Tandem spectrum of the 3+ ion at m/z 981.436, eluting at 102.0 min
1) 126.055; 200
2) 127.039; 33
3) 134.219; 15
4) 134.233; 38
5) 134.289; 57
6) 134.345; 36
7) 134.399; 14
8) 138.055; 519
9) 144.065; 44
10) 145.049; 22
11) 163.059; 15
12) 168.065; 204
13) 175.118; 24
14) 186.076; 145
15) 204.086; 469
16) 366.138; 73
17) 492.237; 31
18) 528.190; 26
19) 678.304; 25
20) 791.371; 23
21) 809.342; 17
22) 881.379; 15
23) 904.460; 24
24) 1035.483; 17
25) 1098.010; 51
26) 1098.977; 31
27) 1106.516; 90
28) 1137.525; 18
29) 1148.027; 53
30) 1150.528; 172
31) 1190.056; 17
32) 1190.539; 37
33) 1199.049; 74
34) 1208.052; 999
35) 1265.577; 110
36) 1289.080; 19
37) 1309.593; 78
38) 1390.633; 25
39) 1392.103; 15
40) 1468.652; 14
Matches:
  YRGTAGNALMDGASQLMGEN[Glycan:HexNAc2Hex2]R: probable, 90%
Mods: an N-glycan of composition HexNAc2Hex2 on N20
Calculated mass: 2941.2805 Da
Explained intensity: 76%
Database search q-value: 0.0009
Protein: Fibrinogen beta chain (FGB, P02675)
Position in protein: 375-395
Species: Homo sapiens
Residues the ladder does not order: Y1-A8, M10-D11, G12-N20
Explained peaks: y1 = 175.118; b8 = 791.371; b9 = 904.460; b11 = 1150.528; b12-NH3 = 1190.539; ox HexNAc fragment = 138.055; ox HexNAc fragment = 144.065; ox HexNAc-2H2O = 168.065; ox HexNAc-H2O = 186.076; ox HexNAc = 204.086; ox HexHexNAc = 366.138; ox Hex2HexNAc = 528.190; Y0(2+) = 1106.516; Y1(2+) = 1208.052; Y2(2+) = 1309.593; Y3(2+) = 1390.633

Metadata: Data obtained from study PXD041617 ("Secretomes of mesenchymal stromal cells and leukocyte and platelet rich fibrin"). Sample from Homo sapiens. Sample conditions: material: L-PRF conditioned medium; extract: conditioned medium, 3 kDa ultrafiltration. Enzyme used for proteolysis: trypsin. The spectra come from LTQ Orbitrap Elite, and fragmentation was by HCD.